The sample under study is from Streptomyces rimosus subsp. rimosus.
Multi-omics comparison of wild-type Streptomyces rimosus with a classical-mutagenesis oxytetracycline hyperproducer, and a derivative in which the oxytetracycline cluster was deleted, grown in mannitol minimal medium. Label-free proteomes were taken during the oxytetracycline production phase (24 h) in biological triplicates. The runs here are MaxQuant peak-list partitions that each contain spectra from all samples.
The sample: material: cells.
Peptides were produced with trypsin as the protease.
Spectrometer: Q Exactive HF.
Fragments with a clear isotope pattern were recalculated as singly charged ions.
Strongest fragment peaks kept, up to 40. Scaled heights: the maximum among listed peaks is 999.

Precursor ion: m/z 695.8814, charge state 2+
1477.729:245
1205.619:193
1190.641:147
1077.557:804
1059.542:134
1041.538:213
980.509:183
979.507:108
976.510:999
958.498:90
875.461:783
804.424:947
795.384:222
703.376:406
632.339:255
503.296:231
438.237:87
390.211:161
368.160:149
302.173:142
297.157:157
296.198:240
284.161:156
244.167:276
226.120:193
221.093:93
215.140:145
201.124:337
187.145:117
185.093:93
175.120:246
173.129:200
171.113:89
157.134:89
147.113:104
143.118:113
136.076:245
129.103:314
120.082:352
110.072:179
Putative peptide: LSLTTATAELSQR
Estimated confidence: near certain, 99%
Mods: none | Precursor mass error: +1.4 ppm | Explained intensity: 65% | Protein: RNA polymerase sigma factor SigF (sigF3, A0ABY3Z0P2) | Protein's organism: Streptomyces rimosus | Observed mass: 1389.748 Da | Order not fixed by the main ion series: L1-S2, S11-Q12
Identified fragments:
| m/z | ion |
|---|---|
| 976.510 | y9 |
| 804.424 | y7 |
| 1077.557 | y10 |
| 875.461 | y8 |
| 703.376 | y6 |
| 201.124 | b2 |
| 632.339 | y5 |
| 175.120 | y1 |
| 296.198 | b3-H2O |
| 503.296 | y4 |
| 173.129 | a2 |
| 390.211 | y3 |
| 284.161 | internal SLT-H2O |
| 1190.641 | y11 |
| 215.140 | internal LT |
| 302.173 | internal SLT |
| 1059.542 | y10-H2O |
| 187.145 | internal LT-CO |
| 958.498 | y9-H2O |
| 438.237 | y8++ |